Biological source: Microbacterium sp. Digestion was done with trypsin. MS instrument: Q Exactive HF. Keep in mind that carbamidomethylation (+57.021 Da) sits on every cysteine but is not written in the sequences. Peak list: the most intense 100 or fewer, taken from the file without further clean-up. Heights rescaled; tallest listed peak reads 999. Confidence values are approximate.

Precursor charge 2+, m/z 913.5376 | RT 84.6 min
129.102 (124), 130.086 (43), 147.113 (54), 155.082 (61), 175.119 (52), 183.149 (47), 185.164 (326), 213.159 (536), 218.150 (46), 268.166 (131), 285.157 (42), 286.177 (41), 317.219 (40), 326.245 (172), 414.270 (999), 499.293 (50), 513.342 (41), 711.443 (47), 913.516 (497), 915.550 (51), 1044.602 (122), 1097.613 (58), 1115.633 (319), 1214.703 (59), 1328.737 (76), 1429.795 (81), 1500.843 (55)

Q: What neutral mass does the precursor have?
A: Take the m/z, subtract 1.00728, multiply what remains by 2, and you get 1825.061 Da.

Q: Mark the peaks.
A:
* 147.113 = y1 +K
* 317.219 = y3 +GI
* 414.270 = y4 +P
* 513.342 = y5 +V
* 915.550 = y9
* 1044.602 = y10 +E
* 1115.633 = y11 +A
* 1214.703 = y12 +V
* 1328.737 = y13 +N
* 1429.795 = y14 +T
* 1500.843 = y15 +A
* 213.159 = b2 +VI
* 326.245 = b3 +L
* 711.443 = b7
* 129.102 = y1-H2O
* 130.086 = y1-NH3
* 1097.613 = y11-H2O
* 185.164 = a2
* 155.082 = int PG
* 268.166 = int PGI
* 285.157 = int NVA
* 286.177 = int LAT

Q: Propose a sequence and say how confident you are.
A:
* VILATNVAETSLTVPGIK (confidence 0.99)

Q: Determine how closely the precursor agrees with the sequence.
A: Against the calculated m/z of 913.5353, the error is +2.5 ppm.

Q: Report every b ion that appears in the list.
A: b2, b3 and b7.